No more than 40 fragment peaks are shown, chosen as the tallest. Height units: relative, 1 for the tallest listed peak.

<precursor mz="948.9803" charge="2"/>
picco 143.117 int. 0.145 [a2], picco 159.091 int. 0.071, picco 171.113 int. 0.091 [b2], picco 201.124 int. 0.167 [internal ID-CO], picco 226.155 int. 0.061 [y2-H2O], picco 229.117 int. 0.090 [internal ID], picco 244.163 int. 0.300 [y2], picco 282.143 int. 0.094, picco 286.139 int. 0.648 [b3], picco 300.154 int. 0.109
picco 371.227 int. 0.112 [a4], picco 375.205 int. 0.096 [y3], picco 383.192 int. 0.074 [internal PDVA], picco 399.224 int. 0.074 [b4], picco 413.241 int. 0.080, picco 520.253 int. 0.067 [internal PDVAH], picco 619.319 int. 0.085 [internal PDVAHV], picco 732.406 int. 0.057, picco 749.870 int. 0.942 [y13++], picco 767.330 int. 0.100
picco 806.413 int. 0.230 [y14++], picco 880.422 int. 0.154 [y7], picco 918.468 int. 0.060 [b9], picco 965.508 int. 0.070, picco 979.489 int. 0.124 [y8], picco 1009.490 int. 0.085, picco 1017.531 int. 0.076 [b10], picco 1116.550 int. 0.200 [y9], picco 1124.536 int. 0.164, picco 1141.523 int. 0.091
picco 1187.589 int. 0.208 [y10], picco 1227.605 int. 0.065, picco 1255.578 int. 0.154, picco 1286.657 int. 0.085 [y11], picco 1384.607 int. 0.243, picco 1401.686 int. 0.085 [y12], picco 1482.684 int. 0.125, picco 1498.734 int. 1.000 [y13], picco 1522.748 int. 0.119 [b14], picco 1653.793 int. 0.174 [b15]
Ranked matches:
1) GIDIPDVAHVINYDMPK [almost certain, 99%]
Mass error: +0.5 ppm; Backbone bonds with an ion: 11 of 16; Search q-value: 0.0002; Precursor neutral mass: 1895.946 Da; Stretches of unproven order: G1-I2, I11-D14, P16-K17

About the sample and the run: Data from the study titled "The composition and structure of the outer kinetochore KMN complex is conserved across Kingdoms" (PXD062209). In terms of species, the sample is from Arabidopsis thaliana. Arabidopsis cell cultures expressing GSrhino-tagged baits; GSrhino affinity pull-down, on-bead tryptic digestion; LC-MS/MS on Q Exactive; NSAF-based filtering against a control AP-MS dataset. Recorded for this sample: material: cell suspension culture; extract: GSrhino affinity purification, on-bead digest. Cleavage enzyme: trypsin. Tandem mass spectra were obtained on Q Exactive.